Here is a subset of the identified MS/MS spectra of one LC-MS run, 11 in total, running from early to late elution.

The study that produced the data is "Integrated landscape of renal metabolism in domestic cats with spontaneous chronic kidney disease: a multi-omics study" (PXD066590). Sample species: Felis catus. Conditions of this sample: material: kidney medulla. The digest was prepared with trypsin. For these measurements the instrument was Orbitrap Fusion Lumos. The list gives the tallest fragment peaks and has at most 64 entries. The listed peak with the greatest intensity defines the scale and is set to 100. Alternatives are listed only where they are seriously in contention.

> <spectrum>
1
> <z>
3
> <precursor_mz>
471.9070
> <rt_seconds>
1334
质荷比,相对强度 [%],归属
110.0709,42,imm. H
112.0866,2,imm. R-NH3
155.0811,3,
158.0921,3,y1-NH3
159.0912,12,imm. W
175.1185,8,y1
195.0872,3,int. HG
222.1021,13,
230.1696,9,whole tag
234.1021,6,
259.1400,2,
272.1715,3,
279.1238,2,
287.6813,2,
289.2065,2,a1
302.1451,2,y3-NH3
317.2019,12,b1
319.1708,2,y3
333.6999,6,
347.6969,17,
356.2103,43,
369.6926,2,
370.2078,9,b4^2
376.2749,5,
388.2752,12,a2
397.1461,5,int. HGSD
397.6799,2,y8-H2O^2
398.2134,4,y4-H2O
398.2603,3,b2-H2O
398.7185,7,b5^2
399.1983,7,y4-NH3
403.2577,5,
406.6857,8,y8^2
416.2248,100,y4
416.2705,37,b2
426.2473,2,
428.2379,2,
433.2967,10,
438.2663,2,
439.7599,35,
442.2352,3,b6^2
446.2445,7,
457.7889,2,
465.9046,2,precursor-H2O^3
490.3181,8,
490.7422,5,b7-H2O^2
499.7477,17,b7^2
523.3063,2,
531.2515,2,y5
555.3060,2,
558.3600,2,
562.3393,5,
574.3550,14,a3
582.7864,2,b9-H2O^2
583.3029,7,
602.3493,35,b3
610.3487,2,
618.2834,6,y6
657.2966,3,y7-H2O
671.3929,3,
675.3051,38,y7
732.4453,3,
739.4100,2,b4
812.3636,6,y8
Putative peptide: [TMT6plex]-SVWHGSDPSGR
Reliability: 0.99
Elemental formula: C58[13C]4H93N18[15N]O19 | Species: Felis catus | Order taken from the database: S9-G10

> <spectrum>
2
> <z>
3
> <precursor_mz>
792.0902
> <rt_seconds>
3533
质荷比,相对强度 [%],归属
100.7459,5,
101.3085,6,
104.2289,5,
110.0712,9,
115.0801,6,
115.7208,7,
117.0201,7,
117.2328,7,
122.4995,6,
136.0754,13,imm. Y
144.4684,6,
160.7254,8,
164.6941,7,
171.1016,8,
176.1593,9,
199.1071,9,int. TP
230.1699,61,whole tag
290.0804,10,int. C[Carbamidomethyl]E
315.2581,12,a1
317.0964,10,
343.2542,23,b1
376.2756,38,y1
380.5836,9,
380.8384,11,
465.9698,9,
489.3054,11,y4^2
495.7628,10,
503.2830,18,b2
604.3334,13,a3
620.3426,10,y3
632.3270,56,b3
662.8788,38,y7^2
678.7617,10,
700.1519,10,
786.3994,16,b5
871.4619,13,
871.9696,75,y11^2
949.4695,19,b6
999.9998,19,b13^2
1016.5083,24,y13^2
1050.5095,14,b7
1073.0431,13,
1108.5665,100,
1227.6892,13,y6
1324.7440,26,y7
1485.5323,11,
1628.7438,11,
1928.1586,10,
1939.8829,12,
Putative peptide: [TMT6plex]-IC[Carbamidomethyl]EPGYTPSYK[TMT6plex]EDK[TMT6plex]
Reliability: 0.99
Elemental formula: C98[13C]12H171N20[15N]3O32S | Species: Felis catus | Order taken from the database: P4-G5, S9-Y10, E12-D13

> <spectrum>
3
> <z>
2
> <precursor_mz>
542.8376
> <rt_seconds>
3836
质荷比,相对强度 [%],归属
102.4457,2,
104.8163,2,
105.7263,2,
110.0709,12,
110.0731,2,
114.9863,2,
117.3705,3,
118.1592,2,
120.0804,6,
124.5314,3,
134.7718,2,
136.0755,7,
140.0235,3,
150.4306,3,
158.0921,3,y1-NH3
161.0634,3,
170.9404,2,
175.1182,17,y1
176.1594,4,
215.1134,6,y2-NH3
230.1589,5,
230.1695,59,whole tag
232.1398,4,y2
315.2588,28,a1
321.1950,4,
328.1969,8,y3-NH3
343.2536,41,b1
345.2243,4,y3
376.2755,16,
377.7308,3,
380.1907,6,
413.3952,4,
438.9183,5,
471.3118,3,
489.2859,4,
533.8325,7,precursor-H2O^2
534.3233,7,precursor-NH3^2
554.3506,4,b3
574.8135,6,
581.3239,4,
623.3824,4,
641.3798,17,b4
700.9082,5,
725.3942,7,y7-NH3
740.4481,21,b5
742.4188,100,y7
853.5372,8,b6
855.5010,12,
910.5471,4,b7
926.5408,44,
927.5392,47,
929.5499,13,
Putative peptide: [TMT6plex]-LPNSVLGR
Reliability: 0.99
Elemental formula: C45[13C]4H86N13[15N]O13 | Species: Felis catus | Order taken from the database: P2-N3

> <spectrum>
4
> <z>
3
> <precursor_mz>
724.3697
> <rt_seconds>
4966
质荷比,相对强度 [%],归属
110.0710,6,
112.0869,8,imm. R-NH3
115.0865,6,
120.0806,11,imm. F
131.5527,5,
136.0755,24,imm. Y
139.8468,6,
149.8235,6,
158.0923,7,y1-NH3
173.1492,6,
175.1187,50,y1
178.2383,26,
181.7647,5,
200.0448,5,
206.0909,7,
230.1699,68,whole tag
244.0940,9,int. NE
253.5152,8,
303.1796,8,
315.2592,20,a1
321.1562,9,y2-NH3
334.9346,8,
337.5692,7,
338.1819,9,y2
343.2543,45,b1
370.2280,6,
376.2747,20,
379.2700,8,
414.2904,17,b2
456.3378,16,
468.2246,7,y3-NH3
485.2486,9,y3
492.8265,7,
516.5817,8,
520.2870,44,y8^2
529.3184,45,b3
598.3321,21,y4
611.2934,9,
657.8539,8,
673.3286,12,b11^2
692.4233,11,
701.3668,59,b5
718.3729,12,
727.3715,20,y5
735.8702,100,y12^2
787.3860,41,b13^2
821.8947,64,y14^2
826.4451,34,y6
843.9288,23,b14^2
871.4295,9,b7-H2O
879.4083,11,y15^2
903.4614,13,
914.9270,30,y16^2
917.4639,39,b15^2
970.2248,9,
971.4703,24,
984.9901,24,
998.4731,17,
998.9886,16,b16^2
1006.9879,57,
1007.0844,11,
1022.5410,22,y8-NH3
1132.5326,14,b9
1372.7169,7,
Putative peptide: [TMT6plex]-LADGDSTNEGRVEIFYR
Reliability: 0.99
Elemental formula: C91[13C]4H148N25[15N]O32 | Species: Felis catus | Order taken from the database: G4-D5, S6-E9, G10-R11

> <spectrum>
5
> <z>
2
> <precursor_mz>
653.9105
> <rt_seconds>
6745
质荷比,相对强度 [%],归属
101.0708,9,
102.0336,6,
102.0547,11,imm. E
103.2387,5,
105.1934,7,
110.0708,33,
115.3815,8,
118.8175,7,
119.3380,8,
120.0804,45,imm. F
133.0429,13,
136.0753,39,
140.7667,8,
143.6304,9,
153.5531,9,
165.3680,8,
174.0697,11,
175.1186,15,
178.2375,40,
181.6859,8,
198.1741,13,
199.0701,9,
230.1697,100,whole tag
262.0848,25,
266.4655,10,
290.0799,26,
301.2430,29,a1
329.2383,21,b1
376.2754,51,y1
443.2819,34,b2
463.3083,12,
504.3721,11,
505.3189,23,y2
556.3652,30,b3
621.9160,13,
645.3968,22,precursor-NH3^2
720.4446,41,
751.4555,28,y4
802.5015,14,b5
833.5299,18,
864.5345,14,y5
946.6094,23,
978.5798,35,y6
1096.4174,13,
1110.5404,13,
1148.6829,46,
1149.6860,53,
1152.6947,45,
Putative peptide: [TMT6plex]-VNLVFEK[TMT6plex]
Reliability: 0.95
Elemental formula: C56[13C]8H105N11[15N]2O15 | Species: Felis catus | Order taken from the database: V4-F5

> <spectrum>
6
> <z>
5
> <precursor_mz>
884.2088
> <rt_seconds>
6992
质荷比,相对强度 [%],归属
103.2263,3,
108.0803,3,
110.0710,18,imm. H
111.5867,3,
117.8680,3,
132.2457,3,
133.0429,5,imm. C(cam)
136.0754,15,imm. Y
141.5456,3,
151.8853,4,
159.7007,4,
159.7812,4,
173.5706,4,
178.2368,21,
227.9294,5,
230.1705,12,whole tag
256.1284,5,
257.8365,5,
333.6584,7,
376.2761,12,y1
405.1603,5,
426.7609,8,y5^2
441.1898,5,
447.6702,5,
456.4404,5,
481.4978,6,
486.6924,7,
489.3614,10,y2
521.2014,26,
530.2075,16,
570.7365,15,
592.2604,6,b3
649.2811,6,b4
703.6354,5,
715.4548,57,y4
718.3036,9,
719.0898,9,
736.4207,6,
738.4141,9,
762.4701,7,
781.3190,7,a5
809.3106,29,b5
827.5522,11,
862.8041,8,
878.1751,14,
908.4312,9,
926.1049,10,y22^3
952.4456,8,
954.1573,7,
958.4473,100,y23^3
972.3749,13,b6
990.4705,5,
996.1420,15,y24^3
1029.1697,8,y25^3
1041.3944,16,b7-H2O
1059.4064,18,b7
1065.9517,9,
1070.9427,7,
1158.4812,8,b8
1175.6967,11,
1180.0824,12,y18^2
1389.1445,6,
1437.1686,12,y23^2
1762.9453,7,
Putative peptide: [TMT6plex]-DSC[Carbamidomethyl]GC[Carbamidomethyl]YSVSSVLPGC[Carbamidomethyl]AEPWNRGENFSC[Carbamidomethyl]TASHPELK[TMT6plex]
Reliability: 0.90
Elemental formula: C181[13C]8H288N50[15N]2O62S4 | Order taken from the database: D1-C3, G14-E17, P18-S30, P32-E33

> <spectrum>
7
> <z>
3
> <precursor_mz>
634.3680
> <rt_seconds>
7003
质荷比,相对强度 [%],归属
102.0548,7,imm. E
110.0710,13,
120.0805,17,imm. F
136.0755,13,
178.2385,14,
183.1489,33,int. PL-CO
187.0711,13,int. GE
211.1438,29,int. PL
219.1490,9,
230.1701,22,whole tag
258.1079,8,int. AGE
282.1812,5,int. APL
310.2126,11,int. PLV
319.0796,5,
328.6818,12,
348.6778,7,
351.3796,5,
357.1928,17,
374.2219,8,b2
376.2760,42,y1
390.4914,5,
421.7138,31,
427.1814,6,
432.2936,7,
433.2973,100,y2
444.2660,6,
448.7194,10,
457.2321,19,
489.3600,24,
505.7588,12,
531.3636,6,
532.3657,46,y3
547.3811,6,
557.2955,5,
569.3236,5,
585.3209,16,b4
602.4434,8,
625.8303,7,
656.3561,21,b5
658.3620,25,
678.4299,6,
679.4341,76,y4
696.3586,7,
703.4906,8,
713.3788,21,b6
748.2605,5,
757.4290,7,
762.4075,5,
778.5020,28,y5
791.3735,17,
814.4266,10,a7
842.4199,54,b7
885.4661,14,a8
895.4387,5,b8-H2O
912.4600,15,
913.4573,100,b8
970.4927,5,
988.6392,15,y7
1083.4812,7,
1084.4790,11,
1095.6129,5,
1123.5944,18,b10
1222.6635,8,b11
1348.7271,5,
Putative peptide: [TMT6plex]-GSPNAGEAPLVFVGK[TMT6plex]
Reliability: 0.99
Elemental formula: C81[13C]8H143N19[15N]2O24 | Species: Felis catus | Order taken from the database: G1-S2, P3-N4, P9-L10

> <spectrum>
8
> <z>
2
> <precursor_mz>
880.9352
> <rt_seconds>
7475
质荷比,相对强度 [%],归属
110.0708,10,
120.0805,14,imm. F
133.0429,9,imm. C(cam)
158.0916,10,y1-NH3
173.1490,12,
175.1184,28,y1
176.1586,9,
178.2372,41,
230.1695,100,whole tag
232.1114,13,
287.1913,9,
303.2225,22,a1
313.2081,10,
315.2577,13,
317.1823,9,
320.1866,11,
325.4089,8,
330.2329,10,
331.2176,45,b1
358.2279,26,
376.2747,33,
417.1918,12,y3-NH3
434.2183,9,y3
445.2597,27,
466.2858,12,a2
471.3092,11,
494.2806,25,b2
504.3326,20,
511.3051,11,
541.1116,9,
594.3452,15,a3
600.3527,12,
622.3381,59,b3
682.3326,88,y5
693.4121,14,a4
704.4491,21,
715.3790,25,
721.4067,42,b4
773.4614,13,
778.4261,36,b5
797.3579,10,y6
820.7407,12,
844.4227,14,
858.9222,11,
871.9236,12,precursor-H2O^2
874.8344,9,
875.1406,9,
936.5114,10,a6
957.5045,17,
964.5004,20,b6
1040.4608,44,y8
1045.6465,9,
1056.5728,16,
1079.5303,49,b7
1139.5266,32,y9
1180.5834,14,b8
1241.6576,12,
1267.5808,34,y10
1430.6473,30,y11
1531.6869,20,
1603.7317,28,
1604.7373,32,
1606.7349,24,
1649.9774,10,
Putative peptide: [TMT6plex]-TYQVGWDTFC[Carbamidomethyl]VR
Reliability: 0.99
Elemental formula: C77[13C]4H118N19[15N]O22S | Species: Felis catus | Order taken from the database: C10-V11

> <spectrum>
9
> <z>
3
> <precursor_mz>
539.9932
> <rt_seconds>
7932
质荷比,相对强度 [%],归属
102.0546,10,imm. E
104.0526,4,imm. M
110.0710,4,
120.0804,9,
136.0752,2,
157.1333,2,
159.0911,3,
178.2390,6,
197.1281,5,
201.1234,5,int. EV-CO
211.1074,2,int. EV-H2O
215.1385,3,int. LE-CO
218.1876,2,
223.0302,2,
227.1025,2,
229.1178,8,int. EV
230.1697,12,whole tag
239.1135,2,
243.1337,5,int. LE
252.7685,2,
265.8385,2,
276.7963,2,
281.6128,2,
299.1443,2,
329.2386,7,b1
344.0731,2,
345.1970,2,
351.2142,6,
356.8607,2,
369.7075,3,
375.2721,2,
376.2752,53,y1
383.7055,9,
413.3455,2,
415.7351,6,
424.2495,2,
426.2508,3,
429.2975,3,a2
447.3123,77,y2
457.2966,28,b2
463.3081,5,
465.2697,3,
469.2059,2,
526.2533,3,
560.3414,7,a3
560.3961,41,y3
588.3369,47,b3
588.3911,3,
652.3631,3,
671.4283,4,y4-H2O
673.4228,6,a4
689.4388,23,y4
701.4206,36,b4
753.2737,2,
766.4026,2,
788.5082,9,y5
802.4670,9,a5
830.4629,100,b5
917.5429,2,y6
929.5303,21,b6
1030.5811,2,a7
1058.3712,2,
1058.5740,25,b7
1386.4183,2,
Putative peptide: [TMT6plex]-VQMLEVELAK[TMT6plex]
Reliability: 0.99
Elemental formula: C67[13C]8H130N14[15N]2O20S | Species: Felis catus | Order taken from the database: none

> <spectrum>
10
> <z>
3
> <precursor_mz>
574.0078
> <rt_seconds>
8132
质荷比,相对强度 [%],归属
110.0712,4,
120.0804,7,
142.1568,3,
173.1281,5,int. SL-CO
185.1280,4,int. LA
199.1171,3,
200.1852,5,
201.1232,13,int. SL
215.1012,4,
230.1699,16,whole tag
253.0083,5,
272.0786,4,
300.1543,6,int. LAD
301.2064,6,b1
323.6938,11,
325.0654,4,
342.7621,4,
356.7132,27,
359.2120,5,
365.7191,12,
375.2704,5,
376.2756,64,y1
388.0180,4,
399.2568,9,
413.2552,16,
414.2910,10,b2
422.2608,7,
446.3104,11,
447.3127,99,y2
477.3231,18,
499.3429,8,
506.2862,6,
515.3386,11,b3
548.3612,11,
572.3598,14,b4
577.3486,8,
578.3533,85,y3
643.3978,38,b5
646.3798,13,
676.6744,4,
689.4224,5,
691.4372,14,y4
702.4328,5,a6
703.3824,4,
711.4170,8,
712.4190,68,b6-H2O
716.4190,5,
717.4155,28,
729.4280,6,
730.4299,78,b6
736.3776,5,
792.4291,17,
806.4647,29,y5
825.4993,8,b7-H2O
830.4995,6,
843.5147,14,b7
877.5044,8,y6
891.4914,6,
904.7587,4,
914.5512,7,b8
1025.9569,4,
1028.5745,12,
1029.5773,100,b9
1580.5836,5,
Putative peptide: [TMT6plex]-AITGASLADIMAK[TMT6plex]
Reliability: 0.99
Elemental formula: C70[13C]8H136N16[15N]2O22S | Order taken from the database: none
Probably mixed in: [TMT6plex]-VGLM[Oxidation]AIVDEATK[TMT6plex] (3+), giving y2 477.32, b3 499.34, y3 548.36, b4 646.38, b5 717.42, y5 792.43, b6 830.50

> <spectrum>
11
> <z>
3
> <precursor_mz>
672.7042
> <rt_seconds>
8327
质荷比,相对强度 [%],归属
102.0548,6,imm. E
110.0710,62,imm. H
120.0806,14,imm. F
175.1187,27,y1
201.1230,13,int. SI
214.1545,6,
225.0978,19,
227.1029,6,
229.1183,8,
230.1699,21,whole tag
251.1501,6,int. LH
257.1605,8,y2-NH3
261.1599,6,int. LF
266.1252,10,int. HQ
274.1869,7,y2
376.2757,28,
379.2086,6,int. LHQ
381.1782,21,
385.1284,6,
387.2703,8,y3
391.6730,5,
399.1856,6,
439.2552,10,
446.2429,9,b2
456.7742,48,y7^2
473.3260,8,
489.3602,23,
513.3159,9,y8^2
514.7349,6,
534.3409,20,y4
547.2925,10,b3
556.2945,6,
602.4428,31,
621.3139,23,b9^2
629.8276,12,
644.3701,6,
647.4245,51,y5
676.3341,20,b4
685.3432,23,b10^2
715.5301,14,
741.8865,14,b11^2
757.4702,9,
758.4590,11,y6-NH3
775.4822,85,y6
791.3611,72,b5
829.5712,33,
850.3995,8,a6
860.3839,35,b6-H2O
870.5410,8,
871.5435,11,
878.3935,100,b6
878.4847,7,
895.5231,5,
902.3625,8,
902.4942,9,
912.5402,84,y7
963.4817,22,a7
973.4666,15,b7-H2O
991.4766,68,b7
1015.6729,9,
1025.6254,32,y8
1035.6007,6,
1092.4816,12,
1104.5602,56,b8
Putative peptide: [TMT6plex]-SETEDSILHQLFIVR
Reliability: 0.99
Elemental formula: C87[13C]4H147N22[15N]O28 | Species: Felis catus | Order taken from the database: S1-E2